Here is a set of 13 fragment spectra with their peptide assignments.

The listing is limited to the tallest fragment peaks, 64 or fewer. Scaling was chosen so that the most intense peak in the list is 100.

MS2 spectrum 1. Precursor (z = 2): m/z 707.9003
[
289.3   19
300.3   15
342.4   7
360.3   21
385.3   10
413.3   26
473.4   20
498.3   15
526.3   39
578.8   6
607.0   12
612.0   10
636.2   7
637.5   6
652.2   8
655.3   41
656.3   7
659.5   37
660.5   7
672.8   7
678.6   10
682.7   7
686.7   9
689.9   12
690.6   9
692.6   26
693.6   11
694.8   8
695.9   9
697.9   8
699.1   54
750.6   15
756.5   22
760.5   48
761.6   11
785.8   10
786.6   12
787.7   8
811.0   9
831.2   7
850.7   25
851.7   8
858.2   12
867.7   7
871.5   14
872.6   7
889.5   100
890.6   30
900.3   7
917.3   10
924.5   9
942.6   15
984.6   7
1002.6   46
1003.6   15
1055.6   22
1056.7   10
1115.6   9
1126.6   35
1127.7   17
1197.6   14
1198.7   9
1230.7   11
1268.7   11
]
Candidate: ALDLLETWIAAAK [99%]
Share of listed intensity explained: 73%
Cleavages seen: 11 of 12
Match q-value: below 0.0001
From protein: 28S ribosomal protein S27, mitochondrial (CGI_10027880, K1QR99)
Protein's organism: Magallana gigas
Peak identities: {"y3": 289.3, "y4": 360.3, "y5": 473.4, "y6": 659.5, "y7": 760.5, "y8": 889.5, "y9": 1002.6, "y10": 1115.6, "y11": 1230.7, "b3": 300.3, "b4": 413.3, "b5": 526.3, "b6": 655.3, "b7": 756.5, "b8": 942.6, "b9": 1055.6, "b10": 1126.6, "b11": 1197.6, "b12": 1268.7, "y4-H2O": 342.4, "y8-H2O": 871.5, "y9-H2O": 984.6, "b6-H2O": 637.5, "b8-H2O": 924.5, "a4": 385.3, "a5": 498.3, "parent-H2O(2+)": 699.1, "b6 isotope": 656.3, "y6 isotope": 660.5, "y7 isotope": 761.6, "y8-H2O isotope": 872.6, "y8 isotope": 890.6, "y9 isotope": 1003.6, "b9 isotope": 1056.7, "b10 isotope": 1127.7, "b11 isotope": 1198.7}

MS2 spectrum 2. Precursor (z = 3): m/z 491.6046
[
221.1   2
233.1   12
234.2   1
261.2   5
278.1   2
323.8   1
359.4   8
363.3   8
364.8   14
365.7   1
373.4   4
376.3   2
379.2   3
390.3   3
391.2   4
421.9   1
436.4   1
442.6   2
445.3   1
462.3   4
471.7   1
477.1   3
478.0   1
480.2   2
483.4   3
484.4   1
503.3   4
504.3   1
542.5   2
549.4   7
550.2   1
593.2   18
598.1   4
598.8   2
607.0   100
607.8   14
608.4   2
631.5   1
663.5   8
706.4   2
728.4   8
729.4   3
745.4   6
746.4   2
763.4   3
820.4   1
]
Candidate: FLDNRVPQLTNR [99%]
Share of listed intensity explained: 66%
Cleavages seen: 7 of 11
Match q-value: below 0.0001
Peak identities: {"y3": 390.3, "y4": 503.3, "y6": 728.4, "y9(2+)": 549.4, "y10(2+)": 607.0, "y11(2+)": 663.5, "b2": 261.2, "b6": 745.4, "b6(2+)": 373.4, "b9(2+)": 542.5, "b10(2+)": 593.2, "y8-H2O(2+)": 483.4, "a2": 233.1, "y4 isotope": 504.3, "y6 isotope": 729.4, "b6 isotope": 746.4}

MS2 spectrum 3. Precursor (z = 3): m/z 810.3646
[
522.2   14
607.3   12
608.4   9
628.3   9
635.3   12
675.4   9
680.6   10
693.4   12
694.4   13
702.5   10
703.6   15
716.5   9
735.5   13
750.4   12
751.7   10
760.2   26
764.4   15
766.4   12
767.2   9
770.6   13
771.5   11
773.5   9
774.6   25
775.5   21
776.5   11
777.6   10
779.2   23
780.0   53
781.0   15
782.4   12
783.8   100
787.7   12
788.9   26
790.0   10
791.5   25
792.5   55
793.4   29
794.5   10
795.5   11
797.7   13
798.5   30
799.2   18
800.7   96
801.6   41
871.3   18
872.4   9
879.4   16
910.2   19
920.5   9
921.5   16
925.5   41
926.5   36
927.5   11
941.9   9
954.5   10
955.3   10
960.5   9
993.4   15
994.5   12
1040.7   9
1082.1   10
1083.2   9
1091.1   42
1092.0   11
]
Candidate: TM[Oxidation]TEAAHIPTFGYNDEIDMTR [99%]
Share of listed intensity explained: 19%
Cleavages seen: 9 of 20
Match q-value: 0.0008
Peak identities: {"y4": 522.2, "y5": 635.3, "y6": 764.4, "y7": 879.4, "y8": 993.4, "y10(2+)": 607.3, "y13(2+)": 780.0, "y18(2+)": 1040.7, "y19(2+)": 1091.1, "b8": 871.3, "b17(2+)": 954.5, "b8 isotope": 872.4, "y8 isotope": 994.5}

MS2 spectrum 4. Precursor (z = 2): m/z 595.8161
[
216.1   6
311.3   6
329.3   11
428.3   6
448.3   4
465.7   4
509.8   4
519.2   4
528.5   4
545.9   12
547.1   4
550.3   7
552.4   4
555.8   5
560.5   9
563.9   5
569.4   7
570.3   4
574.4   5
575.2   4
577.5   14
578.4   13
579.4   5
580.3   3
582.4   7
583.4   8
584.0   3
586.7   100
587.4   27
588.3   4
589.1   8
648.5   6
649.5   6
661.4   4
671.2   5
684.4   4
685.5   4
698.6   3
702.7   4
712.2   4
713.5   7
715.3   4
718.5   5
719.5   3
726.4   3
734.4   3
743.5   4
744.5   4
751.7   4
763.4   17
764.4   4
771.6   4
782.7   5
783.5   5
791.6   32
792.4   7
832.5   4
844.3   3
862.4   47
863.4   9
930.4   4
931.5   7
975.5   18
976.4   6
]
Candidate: NTIVDEATLSK [99%]
Share of listed intensity explained: 43%
Cleavages seen: 4 of 10
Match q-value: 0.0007
Peak identities: {"y4": 448.3, "y7": 763.4, "y8": 862.4, "y9": 975.5, "b2": 216.1, "b4": 428.3, "b7": 743.5, "b3-H2O": 311.3, "b7-NH3": 726.4, "b3 or y3-H2O": 329.3, "parent-H2O(2+)": 586.7, "y7 isotope": 764.4, "y8 isotope": 863.4, "y9 isotope": 976.4}

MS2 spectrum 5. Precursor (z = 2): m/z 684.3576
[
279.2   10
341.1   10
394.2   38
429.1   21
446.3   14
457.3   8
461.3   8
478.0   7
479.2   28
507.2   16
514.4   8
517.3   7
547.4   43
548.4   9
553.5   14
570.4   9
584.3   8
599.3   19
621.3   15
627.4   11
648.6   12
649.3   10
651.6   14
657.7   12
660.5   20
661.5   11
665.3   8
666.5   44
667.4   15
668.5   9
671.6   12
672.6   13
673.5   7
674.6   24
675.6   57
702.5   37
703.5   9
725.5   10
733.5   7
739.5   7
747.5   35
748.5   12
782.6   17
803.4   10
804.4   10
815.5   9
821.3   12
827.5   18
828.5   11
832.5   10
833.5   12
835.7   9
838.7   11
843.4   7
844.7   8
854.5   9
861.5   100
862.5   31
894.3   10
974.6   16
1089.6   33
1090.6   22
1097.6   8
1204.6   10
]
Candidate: YDDINSITSVLK [99%]
Share of listed intensity explained: 50%
Cleavages seen: 7 of 11
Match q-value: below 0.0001
Peak identities: {"y4": 446.3, "y5": 547.4, "y6": 660.5, "y7": 747.5, "y8": 861.5, "y9": 974.6, "y10": 1089.6, "b2": 279.2, "b3": 394.2, "b4": 507.2, "b5": 621.3, "b7": 821.3, "y8-H2O": 843.4, "b7-H2O": 803.4, "a4": 479.2, "b11-NH3 or y11": 1204.6, "parent-H2O(2+)": 675.6, "y5 isotope": 548.4, "y7 isotope": 748.5, "y8 isotope": 862.5, "y10 isotope": 1090.6}

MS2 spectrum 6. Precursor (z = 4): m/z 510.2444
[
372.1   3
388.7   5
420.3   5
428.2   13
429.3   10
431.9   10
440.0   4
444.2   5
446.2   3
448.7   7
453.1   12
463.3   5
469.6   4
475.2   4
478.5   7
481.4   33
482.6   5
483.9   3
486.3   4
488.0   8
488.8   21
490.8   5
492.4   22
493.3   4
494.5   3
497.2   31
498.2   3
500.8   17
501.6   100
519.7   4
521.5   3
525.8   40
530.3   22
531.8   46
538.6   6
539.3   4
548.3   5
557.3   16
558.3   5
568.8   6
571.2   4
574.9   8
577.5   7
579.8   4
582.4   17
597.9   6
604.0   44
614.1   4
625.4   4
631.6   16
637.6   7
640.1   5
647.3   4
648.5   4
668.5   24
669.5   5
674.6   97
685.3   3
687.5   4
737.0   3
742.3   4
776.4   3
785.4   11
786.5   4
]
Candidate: QTSEEKGDSDVSQVKEGSK [99%]
Share of listed intensity explained: 29%
Cleavages seen: 9 of 18
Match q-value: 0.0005
Peak identities: {"y5": 548.3, "y6": 647.3, "y8(2+)": 431.9, "y9(2+)": 481.4, "y11(2+)": 582.4, "y13(2+)": 668.5, "y14(3+)": 488.8, "y15(3+)": 531.8, "y17(3+)": 604.0, "b4-H2O": 428.2, "b5-H2O": 557.3}

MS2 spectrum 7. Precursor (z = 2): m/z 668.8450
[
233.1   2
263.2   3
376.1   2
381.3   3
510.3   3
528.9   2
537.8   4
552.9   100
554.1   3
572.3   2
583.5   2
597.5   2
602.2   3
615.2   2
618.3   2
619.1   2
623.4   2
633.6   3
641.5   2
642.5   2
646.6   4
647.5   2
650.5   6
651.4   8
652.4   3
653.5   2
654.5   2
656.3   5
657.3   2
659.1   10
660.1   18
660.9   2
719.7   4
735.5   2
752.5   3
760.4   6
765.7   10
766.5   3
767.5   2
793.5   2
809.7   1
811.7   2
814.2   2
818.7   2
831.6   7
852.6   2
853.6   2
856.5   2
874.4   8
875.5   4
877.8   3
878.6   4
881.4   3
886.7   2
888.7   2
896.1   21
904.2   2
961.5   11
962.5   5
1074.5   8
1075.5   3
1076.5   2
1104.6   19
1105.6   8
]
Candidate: TMPELYEIVNK [99%]
Share of listed intensity explained: 46%
Cleavages seen: 4 of 10
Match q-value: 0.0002
Peak identities: {"y6": 765.7, "y7": 878.6, "y9": 1104.6, "y9(2+)": 552.9, "b2": 233.1, "b6": 735.5, "parent-H2O(2+)": 660.1, "y6 isotope": 766.5, "y9 isotope": 1105.6}

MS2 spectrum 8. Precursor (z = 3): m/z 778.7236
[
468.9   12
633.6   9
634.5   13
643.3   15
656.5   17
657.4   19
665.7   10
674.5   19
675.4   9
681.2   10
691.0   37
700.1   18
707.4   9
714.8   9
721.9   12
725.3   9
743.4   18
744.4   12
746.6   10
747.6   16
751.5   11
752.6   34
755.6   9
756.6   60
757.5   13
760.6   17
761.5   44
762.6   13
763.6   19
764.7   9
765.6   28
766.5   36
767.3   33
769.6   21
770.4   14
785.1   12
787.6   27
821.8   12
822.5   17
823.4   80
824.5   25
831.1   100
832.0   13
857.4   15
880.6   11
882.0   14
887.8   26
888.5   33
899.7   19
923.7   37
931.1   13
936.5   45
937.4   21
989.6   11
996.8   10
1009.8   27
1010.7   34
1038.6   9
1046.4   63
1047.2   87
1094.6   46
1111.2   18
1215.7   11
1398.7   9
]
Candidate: VLNFTVSPPDNTLIGDDM[Oxidation]EIK [90%]
Share of listed intensity explained: 46%
Cleavages seen: 9 of 20
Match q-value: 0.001
Peak identities: {"y6": 766.5, "y7": 823.4, "y8": 936.5, "y8(2+)": 468.9, "y14(2+)": 787.6, "y15(2+)": 831.1, "y16(2+)": 880.6, "y17(2+)": 931.1, "b6": 674.5, "b7": 761.5, "b12(2+)": 643.3, "b13": 1398.7, "b13(2+)": 700.1, "b14(2+)": 756.6, "b15(2+)": 785.1, "b20(2+)": 1094.6, "b6-H2O": 656.5, "b6-NH3": 657.4, "b7-H2O": 743.4, "b14-H2O(2+)": 747.6, "b6 isotope": 675.4, "b7 isotope": 762.6, "y7 isotope": 824.5, "y8 isotope": 937.4}

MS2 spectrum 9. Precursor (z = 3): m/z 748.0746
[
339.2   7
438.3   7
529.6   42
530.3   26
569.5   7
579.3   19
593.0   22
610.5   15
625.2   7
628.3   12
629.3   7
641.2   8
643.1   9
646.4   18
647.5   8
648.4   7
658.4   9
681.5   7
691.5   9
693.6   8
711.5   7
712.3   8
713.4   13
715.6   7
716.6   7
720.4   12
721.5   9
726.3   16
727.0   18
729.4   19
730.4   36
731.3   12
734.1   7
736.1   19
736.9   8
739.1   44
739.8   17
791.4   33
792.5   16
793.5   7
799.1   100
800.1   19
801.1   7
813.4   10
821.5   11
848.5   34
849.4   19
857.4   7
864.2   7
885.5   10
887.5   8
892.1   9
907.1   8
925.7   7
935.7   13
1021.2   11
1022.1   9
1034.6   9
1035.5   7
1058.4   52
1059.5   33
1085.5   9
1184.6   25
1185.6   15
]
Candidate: ATSISSVTPIQVPIGPGYIDAR [90%]
Share of listed intensity explained: 52%
Cleavages seen: 8 of 21
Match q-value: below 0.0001
From protein: Vacuolar protein sorting-associated protein 18 homolog (A0A8W8N7Z0)
Protein's organism: Magallana gigas
Peak identities: {"y7": 791.4, "y8": 848.5, "y10": 1058.4, "y10(2+)": 529.6, "y11(2+)": 579.3, "y15(2+)": 799.1, "y17(2+)": 892.1, "y18(2+)": 935.7, "b7": 646.4, "b11": 1085.5, "b12": 1184.6, "b12(2+)": 593.0, "b15(2+)": 726.3, "b21(2+)": 1034.6, "b7-H2O": 628.3, "b8-H2O": 729.4, "b7 isotope": 647.5, "y7 isotope": 792.5, "y8 isotope": 849.4, "y10 isotope": 1059.5, "b12 isotope": 1185.6}

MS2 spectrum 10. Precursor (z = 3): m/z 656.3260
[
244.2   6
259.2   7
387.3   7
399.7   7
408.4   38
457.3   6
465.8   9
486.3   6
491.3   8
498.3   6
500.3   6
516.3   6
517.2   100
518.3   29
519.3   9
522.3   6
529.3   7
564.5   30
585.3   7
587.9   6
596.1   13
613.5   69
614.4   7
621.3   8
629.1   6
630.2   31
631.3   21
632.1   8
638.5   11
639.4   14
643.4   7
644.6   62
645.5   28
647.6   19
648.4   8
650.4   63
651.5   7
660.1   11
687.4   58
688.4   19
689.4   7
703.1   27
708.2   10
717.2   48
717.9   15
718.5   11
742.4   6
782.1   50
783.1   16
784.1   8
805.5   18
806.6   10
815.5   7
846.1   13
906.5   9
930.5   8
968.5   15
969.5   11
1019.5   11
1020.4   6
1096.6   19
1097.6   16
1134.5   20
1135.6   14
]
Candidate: EFKEDQFLDKGLPMNR [99%]
Share of listed intensity explained: 60%
Cleavages seen: 12 of 15
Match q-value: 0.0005
Peak identities: {"y4": 517.2, "y5": 630.2, "y6": 687.4, "y7": 815.5, "y7(2+)": 408.4, "y8": 930.5, "y8(2+)": 465.8, "y9(2+)": 522.3, "y10(2+)": 596.1, "y11(2+)": 660.1, "y12(2+)": 717.2, "y13(2+)": 782.1, "y14(2+)": 846.1, "y14(3+)": 564.5, "y15(3+)": 613.5, "y4-NH3": 500.3, "b3-H2O": 387.3, "b4-H2O": 516.3, "b7-H2O": 906.5, "b8-H2O": 1019.5, "b9-H2O": 1134.5, "a5": 621.3, "parent-H2O(3+)": 650.4, "y4 isotope": 518.3, "y6 isotope": 688.4, "b8-H2O isotope": 1020.4, "b9-H2O isotope": 1135.6}

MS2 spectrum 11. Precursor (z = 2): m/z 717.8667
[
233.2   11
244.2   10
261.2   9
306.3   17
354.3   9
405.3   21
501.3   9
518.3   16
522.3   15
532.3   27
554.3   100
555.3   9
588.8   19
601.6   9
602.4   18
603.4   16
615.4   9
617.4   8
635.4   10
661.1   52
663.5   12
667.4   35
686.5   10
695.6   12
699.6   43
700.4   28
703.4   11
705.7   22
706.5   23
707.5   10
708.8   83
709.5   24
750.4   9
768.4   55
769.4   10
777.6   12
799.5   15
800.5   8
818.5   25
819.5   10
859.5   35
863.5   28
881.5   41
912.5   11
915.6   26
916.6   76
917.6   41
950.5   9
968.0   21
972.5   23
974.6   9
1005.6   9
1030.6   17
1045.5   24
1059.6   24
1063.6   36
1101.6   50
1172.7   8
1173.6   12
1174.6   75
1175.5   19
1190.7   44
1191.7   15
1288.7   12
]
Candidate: FIDSGFTLPFYK [99%]
Share of listed intensity explained: 38%
Cleavages seen: 8 of 11
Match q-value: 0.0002
Peak identities: {"y4": 554.3, "y5": 667.4, "y6": 768.4, "y7": 915.6, "y8": 972.5, "y9": 1059.6, "y10": 1174.6, "b2": 261.2, "b8": 881.5, "b11": 1288.7, "b8-H2O": 863.5, "a2": 233.2, "a9": 950.5, "b7-H2O or y6-H2O": 750.4, "parent-H2O(2+)": 708.8, "y4 isotope": 555.3, "y6 isotope": 769.4, "y10 isotope": 1175.5}

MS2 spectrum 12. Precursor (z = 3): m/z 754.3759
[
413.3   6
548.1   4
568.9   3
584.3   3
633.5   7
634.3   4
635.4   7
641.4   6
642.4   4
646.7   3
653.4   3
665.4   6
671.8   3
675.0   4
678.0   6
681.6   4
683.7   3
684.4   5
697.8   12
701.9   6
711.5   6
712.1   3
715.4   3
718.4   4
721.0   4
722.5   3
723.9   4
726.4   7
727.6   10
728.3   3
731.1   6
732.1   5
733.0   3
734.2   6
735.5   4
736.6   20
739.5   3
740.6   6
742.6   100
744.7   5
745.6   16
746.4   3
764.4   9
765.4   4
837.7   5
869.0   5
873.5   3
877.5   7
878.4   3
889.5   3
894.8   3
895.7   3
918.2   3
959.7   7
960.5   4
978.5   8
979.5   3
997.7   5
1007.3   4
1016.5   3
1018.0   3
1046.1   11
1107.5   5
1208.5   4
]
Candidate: ETIEDKVTHTETLESTVGGSK [99%]
Share of listed intensity explained: 11%
Cleavages seen: 5 of 20
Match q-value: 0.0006
Peak identities: {"y7": 635.4, "y8": 764.4, "y9": 877.5, "y10": 978.5, "y14(2+)": 723.9, "y8 isotope": 765.4, "y9 isotope": 878.4, "y10 isotope": 979.5}

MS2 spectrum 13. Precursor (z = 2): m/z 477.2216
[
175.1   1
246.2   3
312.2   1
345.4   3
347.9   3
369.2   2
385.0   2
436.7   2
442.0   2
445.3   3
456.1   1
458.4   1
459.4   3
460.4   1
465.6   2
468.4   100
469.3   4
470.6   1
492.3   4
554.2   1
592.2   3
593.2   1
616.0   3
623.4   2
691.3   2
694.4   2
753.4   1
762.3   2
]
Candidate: QMAMM[Oxidation]VAR [90%]; or QMAM[Oxidation]MVAR [5%]
The doubt is over which residue is modified.
Share of listed intensity explained: 79%
Cleavages seen: 5 of 7
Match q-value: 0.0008
Peak identities (top candidate): {"y1": 175.1, "y2": 246.2, "y3": 345.4, "y4": 492.3, "y6": 694.4, "y6(2+)": 347.9, "b4-NH3": 445.3, "b5-NH3": 592.2, "parent-H2O(2+)": 468.4, "b5-NH3 isotope": 593.2}

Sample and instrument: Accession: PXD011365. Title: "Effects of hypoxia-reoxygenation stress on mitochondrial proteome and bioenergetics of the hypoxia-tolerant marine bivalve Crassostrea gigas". Material from Magallana gigas was analysed. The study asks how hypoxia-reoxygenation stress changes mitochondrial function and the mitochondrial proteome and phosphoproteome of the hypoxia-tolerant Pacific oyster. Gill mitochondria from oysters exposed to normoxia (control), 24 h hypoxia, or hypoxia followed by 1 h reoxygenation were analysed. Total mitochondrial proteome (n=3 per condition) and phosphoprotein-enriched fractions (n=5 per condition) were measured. Sample details: material: gill mitochondria; extract: phosphoprotein-enriched mitochondrial proteins. The sample was digested using trypsin. Fragments were measured at unit resolution, so match them within 0.5 m/z.